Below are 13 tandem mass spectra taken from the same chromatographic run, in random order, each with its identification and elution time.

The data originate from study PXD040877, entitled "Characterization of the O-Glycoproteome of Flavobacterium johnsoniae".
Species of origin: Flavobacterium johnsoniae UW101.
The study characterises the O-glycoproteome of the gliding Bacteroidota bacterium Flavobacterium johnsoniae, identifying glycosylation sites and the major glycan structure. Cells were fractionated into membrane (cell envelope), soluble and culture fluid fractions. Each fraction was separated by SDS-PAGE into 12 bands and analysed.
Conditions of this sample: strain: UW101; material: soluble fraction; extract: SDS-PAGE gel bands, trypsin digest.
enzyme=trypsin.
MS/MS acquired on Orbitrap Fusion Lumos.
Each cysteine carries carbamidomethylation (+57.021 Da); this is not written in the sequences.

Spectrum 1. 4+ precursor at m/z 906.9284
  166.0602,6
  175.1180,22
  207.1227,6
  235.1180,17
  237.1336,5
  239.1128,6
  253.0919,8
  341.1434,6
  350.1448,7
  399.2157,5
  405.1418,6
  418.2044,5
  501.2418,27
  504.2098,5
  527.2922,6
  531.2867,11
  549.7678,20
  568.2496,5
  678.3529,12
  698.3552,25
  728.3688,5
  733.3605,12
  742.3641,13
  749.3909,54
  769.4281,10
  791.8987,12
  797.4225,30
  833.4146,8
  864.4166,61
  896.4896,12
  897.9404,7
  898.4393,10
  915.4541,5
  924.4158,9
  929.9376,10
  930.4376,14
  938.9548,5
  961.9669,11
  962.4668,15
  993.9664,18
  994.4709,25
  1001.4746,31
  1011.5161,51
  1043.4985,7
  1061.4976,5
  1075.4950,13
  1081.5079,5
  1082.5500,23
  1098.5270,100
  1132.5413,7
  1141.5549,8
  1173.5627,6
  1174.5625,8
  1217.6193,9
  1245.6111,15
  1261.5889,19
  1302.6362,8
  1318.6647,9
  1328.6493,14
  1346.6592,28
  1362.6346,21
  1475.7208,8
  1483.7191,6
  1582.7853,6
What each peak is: y1+ (175.12) | internal PH-CO (207.12) | internal PH (235.12) | internal HV (237.13) | internal TH (239.11) | internal HD (253.09) | internal PHD (350.14) | b7++ (399.22) | internal M[+15.9949]EQ (405.14) | y3+ (418.20) | y8++ (501.24) | internal VM[+15.9949]EQ (504.21) | b4+ (527.29) | y4+ (531.29) | y9++ (549.77) | internal PHDAF (568.25) | y5+ (678.35) | b6+ (698.36) | b13-H2O++ (733.36) | b13++ (742.36) | y6+ (749.39) | a7+ (769.43) | b14++ (791.90) | b7+ (797.42) | y7+ (864.42) | b8+ (896.49) | b16++ (929.94) | b16++ M+1 (930.44) | b17++ (993.97) | b17++ M+1 (994.47) | y8+ (1001.47) | b9+ (1011.52) | b18++ (1075.50) | y9-NH3+ (1081.51) | b10+ (1082.55) | y9+ (1098.53) | b20-H2O++ (1173.56) | a11+ (1217.62) | b11+ (1245.61) | y10+ (1261.59) | a12+ (1318.66) | b12-H2O+ (1328.65) | b12+ (1346.66) | y11+ (1362.63) | y12+ (1475.72) | b13+ (1483.72) | b14+ (1582.79)
Possible peptides:
- RQIENGVVDAYTHVM[+15.9949]EQYLTYPHDAFLQDR (prob. 99%)
Retention time: 36.6 min

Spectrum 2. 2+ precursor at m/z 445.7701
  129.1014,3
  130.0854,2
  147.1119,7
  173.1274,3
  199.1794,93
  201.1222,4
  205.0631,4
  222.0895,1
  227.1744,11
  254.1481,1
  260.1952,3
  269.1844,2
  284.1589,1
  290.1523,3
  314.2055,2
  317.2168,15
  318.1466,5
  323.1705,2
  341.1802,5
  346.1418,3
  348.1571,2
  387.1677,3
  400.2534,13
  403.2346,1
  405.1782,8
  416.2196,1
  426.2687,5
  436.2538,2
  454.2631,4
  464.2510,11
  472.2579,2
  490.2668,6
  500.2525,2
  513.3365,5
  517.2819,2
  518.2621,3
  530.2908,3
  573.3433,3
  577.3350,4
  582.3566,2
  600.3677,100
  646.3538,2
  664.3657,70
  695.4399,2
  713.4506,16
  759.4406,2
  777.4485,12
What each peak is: y1-H2O+ (129.10) | y1-NH3+ (130.09) | y1+ (147.11) | internal IS-CO (173.13) | a2+ (199.18) | internal IS (201.12) | internal M[+15.9949]G (205.06) | b2+ (227.17) | y2+ (260.20) | b3+ (314.21) | y3+ (317.22) | internal LM[+15.9949]G (318.15) | internal SLM[+15.9949] (348.16) | y4-CH4SO+ (400.25) | internal SLM[+15.9949]G (405.18) | y4+ (464.25) | y5-CH4SO+ (513.34) | y5+ (577.34) | y6-CH4SO+ (600.37) | y6-H2O+ (646.35) | y6+ (664.37) | y7-CH4SO+ (713.45) | y7-H2O+ (759.44) | y7+ (777.45)
Possible peptides:
- LISLM[+15.9949]GLK (prob. 99%)
Retention time: 32.4 min

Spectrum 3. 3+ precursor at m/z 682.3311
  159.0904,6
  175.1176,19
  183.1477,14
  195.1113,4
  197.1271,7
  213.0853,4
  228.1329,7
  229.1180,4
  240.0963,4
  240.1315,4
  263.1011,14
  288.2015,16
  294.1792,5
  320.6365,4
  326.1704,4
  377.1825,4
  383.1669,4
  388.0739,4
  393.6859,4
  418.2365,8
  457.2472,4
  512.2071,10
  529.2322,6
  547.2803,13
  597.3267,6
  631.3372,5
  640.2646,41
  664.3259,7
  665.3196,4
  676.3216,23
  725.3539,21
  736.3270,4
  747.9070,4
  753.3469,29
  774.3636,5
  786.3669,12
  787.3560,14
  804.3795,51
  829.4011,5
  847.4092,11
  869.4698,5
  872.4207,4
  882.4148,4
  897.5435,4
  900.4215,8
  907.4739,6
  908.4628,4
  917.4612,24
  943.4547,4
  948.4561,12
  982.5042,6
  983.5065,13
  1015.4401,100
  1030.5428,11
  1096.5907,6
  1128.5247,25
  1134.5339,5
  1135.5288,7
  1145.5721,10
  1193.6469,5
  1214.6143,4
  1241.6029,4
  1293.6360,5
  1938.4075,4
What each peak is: y1+ (175.12) | internal DL (229.12) | internal FD (263.10) | b5++ (320.64) | b3+ (383.17) | y6-H2O++ (393.69) | y3+ (418.24) | b4+ (512.21) | internal RDEQ (529.23) | y4+ (547.28) | b5+ (640.26) | y5+ (676.32) | a6+ (725.35) | b6-NH3+ (736.33) | b6+ (753.35) | y6-H2O+ (786.37) | y6-NH3+ (787.36) | y6+ (804.38) | a7+ (872.42) | b7+ (900.42) | y7+ (917.46) | b8+ (1015.44) | y8+ (1030.54) | b9+ (1128.52) | y9+ (1145.57) | b10+ (1241.60)
Possible peptides:
- [-17.0265]-QRDEQIFDLIQEEKDR (prob. 99%)
Retention time: 36.6 min

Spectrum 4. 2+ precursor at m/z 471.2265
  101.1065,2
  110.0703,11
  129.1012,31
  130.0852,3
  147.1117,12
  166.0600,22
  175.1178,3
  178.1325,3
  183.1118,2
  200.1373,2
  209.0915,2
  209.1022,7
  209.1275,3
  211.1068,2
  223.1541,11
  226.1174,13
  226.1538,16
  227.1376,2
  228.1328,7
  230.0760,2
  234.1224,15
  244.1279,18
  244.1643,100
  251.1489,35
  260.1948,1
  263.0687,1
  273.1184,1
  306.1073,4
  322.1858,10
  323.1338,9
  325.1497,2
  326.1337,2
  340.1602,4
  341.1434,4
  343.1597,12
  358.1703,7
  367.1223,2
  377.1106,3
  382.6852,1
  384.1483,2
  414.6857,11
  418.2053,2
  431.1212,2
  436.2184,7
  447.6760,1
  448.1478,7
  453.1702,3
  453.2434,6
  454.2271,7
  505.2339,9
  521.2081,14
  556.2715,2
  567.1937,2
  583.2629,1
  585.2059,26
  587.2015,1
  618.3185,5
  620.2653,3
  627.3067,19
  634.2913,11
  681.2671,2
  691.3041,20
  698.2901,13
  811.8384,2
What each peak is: K immonium (101.11) | H immonium (110.07) | y1-H2O+ (129.10) | y1-NH3+ (130.09) | y1+ (147.11) | internal HA (209.10) | a2+ (223.15) | y2-H2O+ (226.15) | y2-NH3+ (227.14) | y2+ (244.16) | b2+ (251.15) | internal M[+15.9949]D (263.07) | b3+ (322.19) | internal NM[+15.9949]D (377.11) | y7-CH4SO++ (382.69) | y7++ (414.69) | internal ANM[+15.9949]D (448.15) | y5-CH4SO+ (556.27) | b5+ (583.26) | y5+ (620.27) | y6-CH4SO+ (627.31) | b6-CH4SO+ (634.29) | b6-NH3+ (681.27) | y6+ (691.30) | b6+ (698.29)
Possible peptides:
- IHANM[+15.9949]DPK (prob. 99%)
Retention time: 19.1 min

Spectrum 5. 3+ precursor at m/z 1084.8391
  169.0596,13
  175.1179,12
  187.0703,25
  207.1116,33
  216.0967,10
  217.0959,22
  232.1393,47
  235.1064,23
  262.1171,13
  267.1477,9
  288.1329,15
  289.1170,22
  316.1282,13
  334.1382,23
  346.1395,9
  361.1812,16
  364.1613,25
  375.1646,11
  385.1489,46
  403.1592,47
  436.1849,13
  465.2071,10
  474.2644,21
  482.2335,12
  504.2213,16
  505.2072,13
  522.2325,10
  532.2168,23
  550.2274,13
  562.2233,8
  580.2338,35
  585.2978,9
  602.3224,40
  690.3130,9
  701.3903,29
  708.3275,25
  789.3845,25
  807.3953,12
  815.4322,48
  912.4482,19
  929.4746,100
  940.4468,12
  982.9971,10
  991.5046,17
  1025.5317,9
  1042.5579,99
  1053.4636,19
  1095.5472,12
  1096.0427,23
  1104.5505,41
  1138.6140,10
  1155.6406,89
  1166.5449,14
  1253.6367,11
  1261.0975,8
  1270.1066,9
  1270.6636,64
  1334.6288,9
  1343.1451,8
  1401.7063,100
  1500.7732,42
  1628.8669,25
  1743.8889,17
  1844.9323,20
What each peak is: b2-H2O+ (169.06) | y1+ (175.12) | b2+ (187.07) | internal FS-CO (207.11) | internal NT (216.10) | internal FS-H2O (217.10) | y2+ (232.14) | internal FS (235.11) | internal FN (262.12) | b3-H2O+ (316.13) | b3+ (334.14) | internal VMD (346.14) | y3+ (361.18) | internal PEH (364.16) | b4-H2O+ (403.16) | internal PEHT (465.21) | y4+ (474.26) | internal HTDK (482.23) | b5-H2O+ (550.23) | internal PEHTD (580.23) | y5-NH3+ (585.30) | y5+ (602.32) | y6+ (701.39) | internal PEHTDK (708.33) | y7+ (815.43) | y8-NH3+ (912.45) | y8+ (929.47) | y17-NH3++ (983.00) | y17++ (991.50) | y9-NH3+ (1025.53) | y9+ (1042.56) | y19-H2O++ (1095.55) | y19-NH3++ (1096.04) | y19++ (1104.55) | y10-NH3+ (1138.61) | y10+ (1155.64) | y11-NH3+ (1253.64) | y22-NH3++ (1261.10) | y11+ (1270.66) | y23-NH3++ (1334.63) | y23++ (1343.15) | y12+ (1401.71) | y13+ (1500.77) | y14+ (1628.87) | y15+ (1743.89) | y16+ (1844.93)
Possible peptides:
- EGFSFFNTDPEHTDKVMDILNNVQLEGR (prob. 99%)
Retention time: 43.6 min

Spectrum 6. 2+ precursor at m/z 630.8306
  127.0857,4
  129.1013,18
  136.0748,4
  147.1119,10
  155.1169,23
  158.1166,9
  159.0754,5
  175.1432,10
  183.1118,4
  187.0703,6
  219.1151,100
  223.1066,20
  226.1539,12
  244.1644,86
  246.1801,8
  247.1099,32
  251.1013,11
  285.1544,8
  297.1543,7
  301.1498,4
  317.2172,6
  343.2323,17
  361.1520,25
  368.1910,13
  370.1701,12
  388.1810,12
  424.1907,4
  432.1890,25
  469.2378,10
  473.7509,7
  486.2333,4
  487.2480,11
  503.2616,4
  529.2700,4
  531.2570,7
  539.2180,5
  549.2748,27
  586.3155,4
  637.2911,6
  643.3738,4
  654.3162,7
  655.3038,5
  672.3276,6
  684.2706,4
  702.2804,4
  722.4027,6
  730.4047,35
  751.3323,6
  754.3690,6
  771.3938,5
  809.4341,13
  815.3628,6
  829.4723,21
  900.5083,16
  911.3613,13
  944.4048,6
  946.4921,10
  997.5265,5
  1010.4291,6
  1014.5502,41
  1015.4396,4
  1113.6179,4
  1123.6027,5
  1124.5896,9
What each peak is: y1-H2O+ (129.10) | y1+ (147.11) | b2-CH4SO+ (183.11) | a2+ (219.12) | y2-H2O+ (226.15) | y2+ (244.16) | b2+ (247.11) | internal VNA (285.15) | b3-CH4SO+ (297.15) | internal VSN (301.15) | y3+ (343.23) | b3+ (361.15) | b4-CH4SO+ (368.19) | internal VSNS (388.18) | b4+ (432.19) | a5+ (503.26) | b5+ (531.26) | y6+ (643.37) | y7+ (730.40) | y8+ (829.47) | y9+ (900.51) | y10-NH3+ (997.53) | y10+ (1014.55) | y11+ (1113.62)
Possible peptides:
- M[+15.9949]VNAVSNSVVPK (prob. 99%)
Retention time: 25.4 min

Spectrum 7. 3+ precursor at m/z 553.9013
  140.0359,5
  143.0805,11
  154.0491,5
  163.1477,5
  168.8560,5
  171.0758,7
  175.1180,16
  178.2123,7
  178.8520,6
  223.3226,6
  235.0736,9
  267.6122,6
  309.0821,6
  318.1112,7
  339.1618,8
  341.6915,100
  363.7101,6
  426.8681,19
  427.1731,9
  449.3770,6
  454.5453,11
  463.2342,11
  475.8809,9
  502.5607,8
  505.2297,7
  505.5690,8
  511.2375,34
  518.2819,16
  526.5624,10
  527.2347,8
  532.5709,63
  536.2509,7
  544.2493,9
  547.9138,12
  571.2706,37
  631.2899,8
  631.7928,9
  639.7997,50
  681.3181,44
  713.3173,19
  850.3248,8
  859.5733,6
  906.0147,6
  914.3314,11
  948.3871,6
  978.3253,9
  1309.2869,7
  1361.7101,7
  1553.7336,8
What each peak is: b2-CH4SO+ (171.08) | y1+ (175.12) | b2+ (235.07) | b3-CH4SO+ (318.11) | y5++ (341.69) | y10+++ (426.87) | y7++ (463.23) | y11+++ (475.88) | y4-NH3+ (518.28) | parent-CH4SO+++ (532.57) | y9++ (571.27) | y10-NH3++ (631.29) | y10-NH3++ M+1 (631.79) | y10++ (639.80) | y11-CH4SO++ (681.32) | y11++ (713.32) | b8-CH4SO+ (914.33) | b8+ (978.33)
Possible peptides:
- SM[+15.9949]M[+15.9949]HSEQDFGFRR (prob. 99%)
Retention time: 21.7 min

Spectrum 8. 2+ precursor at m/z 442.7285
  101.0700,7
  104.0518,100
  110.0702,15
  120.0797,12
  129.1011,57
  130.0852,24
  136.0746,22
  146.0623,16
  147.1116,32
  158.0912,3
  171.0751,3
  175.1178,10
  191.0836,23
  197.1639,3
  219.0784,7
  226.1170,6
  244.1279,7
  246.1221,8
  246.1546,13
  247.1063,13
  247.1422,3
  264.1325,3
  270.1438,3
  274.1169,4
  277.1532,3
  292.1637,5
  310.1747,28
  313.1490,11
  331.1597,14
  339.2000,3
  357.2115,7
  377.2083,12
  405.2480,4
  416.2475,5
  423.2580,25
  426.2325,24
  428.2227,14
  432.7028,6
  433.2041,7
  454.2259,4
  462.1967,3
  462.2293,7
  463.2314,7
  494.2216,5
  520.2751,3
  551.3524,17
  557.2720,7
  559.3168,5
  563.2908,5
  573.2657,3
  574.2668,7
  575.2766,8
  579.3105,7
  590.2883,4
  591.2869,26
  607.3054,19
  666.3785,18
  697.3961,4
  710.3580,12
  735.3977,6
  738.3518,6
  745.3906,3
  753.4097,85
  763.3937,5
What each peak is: M immonium (104.05) | y1-H2O+ (129.10) | y1-NH3+ (130.09) | Y immonium (136.07) | y1+ (147.11) | a2+ (191.08) | b2+ (219.08) | internal DK (244.13) | internal LY (277.15) | y2-H2O+ (292.16) | y2+ (310.17) | internal SDK-H2O (313.15) | internal SDK (331.16) | internal DKL (357.21) | y6++ (377.21) | y3-H2O+ (405.25) | y3+ (423.26) | b4+ (462.20) | internal DKLY (520.28) | y4+ (551.35) | b5-H2O+ (557.27) | b5+ (575.28) | y5+ (666.38) | y6-H2O+ (735.40) | b6+ (738.35) | y6+ (753.41)
Possible peptides:
- MSDKLYK (prob. 99%)
Retention time: 20.5 min

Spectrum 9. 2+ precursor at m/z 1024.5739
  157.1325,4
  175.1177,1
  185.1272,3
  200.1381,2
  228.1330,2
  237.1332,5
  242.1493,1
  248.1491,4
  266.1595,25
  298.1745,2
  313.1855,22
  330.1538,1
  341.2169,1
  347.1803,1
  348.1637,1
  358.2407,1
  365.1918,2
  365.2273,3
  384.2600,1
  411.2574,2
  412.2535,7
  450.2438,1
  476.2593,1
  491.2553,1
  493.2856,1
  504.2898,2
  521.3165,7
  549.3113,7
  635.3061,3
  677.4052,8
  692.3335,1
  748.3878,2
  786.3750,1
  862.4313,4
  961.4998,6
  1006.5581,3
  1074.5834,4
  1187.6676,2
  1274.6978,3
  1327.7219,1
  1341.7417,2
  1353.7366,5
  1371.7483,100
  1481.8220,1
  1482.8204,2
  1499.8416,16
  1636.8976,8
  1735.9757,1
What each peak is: a2+ (157.13) | y1+ (175.12) | b2+ (185.13) | internal QV-CO (200.14) | internal QV (228.13) | internal VH (237.13) | internal IQ (242.15) | internal HK (266.16) | internal PSL (298.17) | b3+ (313.19) | internal IQV (341.22) | internal QVH (365.19) | internal VHK (365.23) | a4+ (384.26) | internal PSLI (411.26) | b4+ (412.25) | internal HKPS (450.24) | y5+ (491.26) | internal QVHK (493.29) | a5+ (521.32) | b5+ (549.31) | y7+ (635.31) | b6+ (677.41) | y8+ (748.39) | y9+ (862.43) | y10+ (961.50) | y11+ (1074.58) | y12+ (1187.67) | y13+ (1274.70) | y14-H2O+ (1353.74) | y14+ (1371.75) | y15-H2O+ (1481.82) | y15-NH3+ (1482.82) | y15+ (1499.84) | y16+ (1636.90) | y17+ (1735.98)
Possible peptides:
- AIQVHKPSLIVNLGSAGSTR (prob. 99%)
Retention time: 29.1 min

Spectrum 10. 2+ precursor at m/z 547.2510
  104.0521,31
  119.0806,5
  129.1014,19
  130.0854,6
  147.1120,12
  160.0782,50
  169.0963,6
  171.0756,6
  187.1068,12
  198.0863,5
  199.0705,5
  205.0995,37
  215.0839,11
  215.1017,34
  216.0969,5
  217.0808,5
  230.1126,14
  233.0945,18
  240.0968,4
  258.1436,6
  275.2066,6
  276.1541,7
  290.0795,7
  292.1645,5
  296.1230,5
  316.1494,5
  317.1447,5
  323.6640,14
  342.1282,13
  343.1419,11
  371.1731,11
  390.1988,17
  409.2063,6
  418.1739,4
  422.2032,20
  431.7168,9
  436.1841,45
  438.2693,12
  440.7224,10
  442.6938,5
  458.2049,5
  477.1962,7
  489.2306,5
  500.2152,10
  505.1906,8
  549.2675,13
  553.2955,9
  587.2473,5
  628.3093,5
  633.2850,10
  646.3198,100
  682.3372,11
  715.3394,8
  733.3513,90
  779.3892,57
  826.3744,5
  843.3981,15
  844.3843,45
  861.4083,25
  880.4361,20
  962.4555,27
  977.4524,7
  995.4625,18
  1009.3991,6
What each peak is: M immonium (104.05) | y1-H2O+ (129.10) | y1-NH3+ (130.09) | y1+ (147.11) | internal QS-H2O (198.09) | a2+ (205.10) | b2-H2O+ (215.08) | internal QS (216.10) | internal TQ (230.11) | b2+ (233.09) | y2-H2O+ (258.14) | y2+ (276.15) | internal CE (290.08) | internal TQS (317.14) | y5++ (323.66) | b3-H2O+ (343.14) | internal PLC (371.17) | y3-H2O+ (418.17) | y7-H2O++ (422.20) | y3+ (436.18) | internal SPLC (458.20) | internal PLCE (500.22) | y4+ (549.27) | y5-H2O+ (628.31) | y5+ (646.32) | y6-H2O+ (715.34) | y6+ (733.35) | y7-H2O+ (843.40) | y7-NH3+ (844.38) | y7+ (861.41) | y8+ (962.46)
Possible peptides:
- MTQSPLCEK (prob. 99%)
Retention time: 23.1 min

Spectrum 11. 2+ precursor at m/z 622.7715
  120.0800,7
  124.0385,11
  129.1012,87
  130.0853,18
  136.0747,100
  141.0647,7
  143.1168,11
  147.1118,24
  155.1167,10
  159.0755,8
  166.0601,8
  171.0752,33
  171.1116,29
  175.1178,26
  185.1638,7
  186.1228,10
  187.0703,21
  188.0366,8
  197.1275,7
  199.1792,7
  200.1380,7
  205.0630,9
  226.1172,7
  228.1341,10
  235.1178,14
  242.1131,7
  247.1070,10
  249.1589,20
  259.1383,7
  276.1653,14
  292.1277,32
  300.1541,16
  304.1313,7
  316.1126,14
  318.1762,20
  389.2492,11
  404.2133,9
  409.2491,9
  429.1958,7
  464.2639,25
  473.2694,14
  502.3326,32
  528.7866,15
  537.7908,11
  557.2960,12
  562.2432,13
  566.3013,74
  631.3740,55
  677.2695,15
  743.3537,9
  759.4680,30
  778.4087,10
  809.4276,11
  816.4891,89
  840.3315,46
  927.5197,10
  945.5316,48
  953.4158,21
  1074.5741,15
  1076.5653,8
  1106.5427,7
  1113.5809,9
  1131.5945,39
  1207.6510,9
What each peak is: y1-H2O+ (129.10) | y1-NH3+ (130.09) | Y immonium (136.07) | y1+ (147.11) | b3+ (292.13) | y3+ (318.18) | y5+ (562.24) | y6+ (677.27) | y7+ (840.33) | y8+ (953.42)
Possible peptides:
- GAYLYDEDGNK (prob. 99%)
Further peaks fit a co-eluting peptide: IGEEGKELLTR, charge 2, m/z 622.84; its peaks: b2+ (171.11) | y1+ (175.12) | y2+ (276.17) | b3+ (300.15) | y3+ (389.25) | b4+ (429.20) | y4+ (502.33) | y5+ (631.37) | b7+ (743.35) | y6+ (759.47) | y7+ (816.49) | y8+ (945.53) | y9+ (1074.57) | y10+ (1131.59)
Retention time: 25.5 min

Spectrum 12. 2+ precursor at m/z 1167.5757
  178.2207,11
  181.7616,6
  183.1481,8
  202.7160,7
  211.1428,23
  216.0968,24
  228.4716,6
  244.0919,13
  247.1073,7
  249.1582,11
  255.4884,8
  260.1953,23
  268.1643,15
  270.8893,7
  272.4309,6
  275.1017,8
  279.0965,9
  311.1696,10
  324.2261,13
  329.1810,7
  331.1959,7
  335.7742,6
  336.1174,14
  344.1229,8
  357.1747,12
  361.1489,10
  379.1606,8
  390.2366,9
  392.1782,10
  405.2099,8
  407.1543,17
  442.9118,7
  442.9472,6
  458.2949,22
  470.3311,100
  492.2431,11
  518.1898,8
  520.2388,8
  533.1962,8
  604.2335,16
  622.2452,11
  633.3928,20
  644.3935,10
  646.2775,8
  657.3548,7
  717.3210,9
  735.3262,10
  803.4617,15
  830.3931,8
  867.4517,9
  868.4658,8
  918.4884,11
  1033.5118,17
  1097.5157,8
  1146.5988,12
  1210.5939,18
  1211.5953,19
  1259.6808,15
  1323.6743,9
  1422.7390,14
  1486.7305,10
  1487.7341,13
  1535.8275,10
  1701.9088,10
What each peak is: internal DGA (244.09) | y2+ (260.20) | b3-H2O+ (311.17) | internal PLL (324.23) | b3+ (329.18) | internal YDG (336.12) | internal DGAL (357.17) | internal SQY-H2O (361.15) | internal SQY (379.16) | internal LYL (390.24) | internal GALY (405.21) | internal QYD (407.15) | y4+ (470.33) | b4+ (492.24) | y5+ (633.39) | b6-H2O+ (646.28) | b7-H2O+ (717.32) | b7+ (735.33) | y7-CH4SO+ (803.46) | b8-H2O+ (830.39) | y7+ (867.45) | y8-CH4SO+ (918.49) | y9-CH4SO+ (1033.51) | y9+ (1097.52) | y10-CH4SO+ (1146.60) | y10+ (1210.59) | y10+ M+1 (1211.60) | y11-CH4SO+ (1259.68) | y11+ (1323.67) | y12-CH4SO+ (1422.74) | y12+ (1486.73) | y12+ M+1 (1487.73) | y13-CH4SO+ (1535.83)
Possible peptides:
- ISQYDGALYLLDDSM[+15.9949]YPLLK (prob. 99%)
Retention time: 46.0 min

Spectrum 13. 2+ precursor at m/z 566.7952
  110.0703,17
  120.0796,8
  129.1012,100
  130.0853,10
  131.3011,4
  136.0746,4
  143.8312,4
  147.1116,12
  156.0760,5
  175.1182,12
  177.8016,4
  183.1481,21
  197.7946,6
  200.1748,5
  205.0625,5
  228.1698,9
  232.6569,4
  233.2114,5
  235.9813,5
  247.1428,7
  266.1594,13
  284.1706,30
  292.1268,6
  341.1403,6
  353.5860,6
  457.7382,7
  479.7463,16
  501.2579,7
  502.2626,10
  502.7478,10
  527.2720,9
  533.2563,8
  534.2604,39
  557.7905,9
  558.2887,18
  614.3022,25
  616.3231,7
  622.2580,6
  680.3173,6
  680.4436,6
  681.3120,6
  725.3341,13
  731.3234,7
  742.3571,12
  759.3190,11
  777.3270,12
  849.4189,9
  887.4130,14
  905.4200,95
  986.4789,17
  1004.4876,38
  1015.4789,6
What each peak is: H immonium (110.07) | y1-H2O+ (129.10) | y1-NH3+ (130.09) | Y immonium (136.07) | y1+ (147.11) | a2+ (200.17) | b2+ (228.17) | y2-H2O+ (266.16) | y2+ (284.17) | internal YQ (292.13) | b4-NH3+ (502.26) | y8++ (502.75) | y4+ (527.27) | parent-H2O++ (557.79) | y5+ (614.30) | y6-NH3+ (725.33) | y6+ (742.36) | b7+ (849.42) | y7-H2O+ (887.41) | y7+ (905.42) | b8+ (986.48) | y8+ (1004.49)
Possible peptides:
- KVYQSGWHK (prob. 99%)
Retention time: 18.7 min